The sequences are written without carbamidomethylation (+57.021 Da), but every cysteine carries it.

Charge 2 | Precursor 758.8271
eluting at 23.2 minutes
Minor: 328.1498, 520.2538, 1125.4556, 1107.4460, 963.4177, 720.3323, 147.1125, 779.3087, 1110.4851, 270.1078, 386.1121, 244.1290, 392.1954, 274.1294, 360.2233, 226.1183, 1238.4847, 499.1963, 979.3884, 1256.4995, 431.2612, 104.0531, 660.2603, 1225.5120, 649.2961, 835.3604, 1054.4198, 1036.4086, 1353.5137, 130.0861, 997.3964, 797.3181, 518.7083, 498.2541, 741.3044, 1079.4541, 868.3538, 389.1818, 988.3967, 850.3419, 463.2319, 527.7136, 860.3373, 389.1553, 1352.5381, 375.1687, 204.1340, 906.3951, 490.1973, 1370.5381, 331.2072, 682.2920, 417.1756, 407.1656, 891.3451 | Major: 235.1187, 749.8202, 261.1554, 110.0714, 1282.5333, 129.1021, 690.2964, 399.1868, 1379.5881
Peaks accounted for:
147.1125,y1 +K
261.1554,y2 +N
392.1954,y3 +M
463.2319,y4 +A
520.2538,y5 +G
649.2961,y6 +Q[Deamidated]
720.3323,y7 +A
835.3604,y8 +D
906.3951,y9 +A
963.4177,y10 +G
1110.4851,y11 +F
1225.5120,y12 +D
1282.5333,y13 +G
1379.5881,y14 +P
690.2964,y14 2+
235.1187,b2 +HP
407.1656,b4 +GD
682.2920,b7 +FGA
797.3181,b8 +D
868.3538,b9 +A
997.3964,b10 +Q[Deamidated]
1054.4198,b11 +G
527.7136,b11 2+
1125.4556,b12 +A
1256.4995,b13 +M
1370.5381,b14 +N
129.1021,y1-H2O
130.0861,y1-NH3
244.1290,y2-NH3
375.1687,y3-NH3
274.1294,b3-H2O
389.1553,b4-H2O
779.3087,b8-H2O
850.3419,b9-H2O
979.3884,b10-H2O
490.1973,b10-H2O 2+
1036.4086,b11-H2O
518.7083,b11-H2O 2+
1107.4460,b12-H2O
1238.4847,b13-H2O
1352.5381,b14-H2O
1353.5137,b14-NH3
749.8202,p-H2O 2+
270.1078,internal PGD
417.1756,internal PGDF
104.0531,imm(M)
110.0714,imm(H)
Sequences that fit:
#1 HPGDFGADAQ[Deamidated]GAMNK, probability 99%
Mods: deamidation on Q10
Formula: C63H93N19O23S
Calculated mass: 1515.6412 Da
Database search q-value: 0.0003
From protein: Myoglobin (MB, P02144)
Protein's organism: Homo sapiens
Measured neutral mass: 1515.640 Da

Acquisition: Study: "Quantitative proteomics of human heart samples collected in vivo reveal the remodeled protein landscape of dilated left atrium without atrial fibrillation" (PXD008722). Sample organism: Homo sapiens. Conditions of this sample: material: right atrium biopsy; clinical group: mitral valve regurgitation; fraction: 3. Proteins were digested with trypsin. Acquisition details: instrument Q Exactive, fragmentation HCD.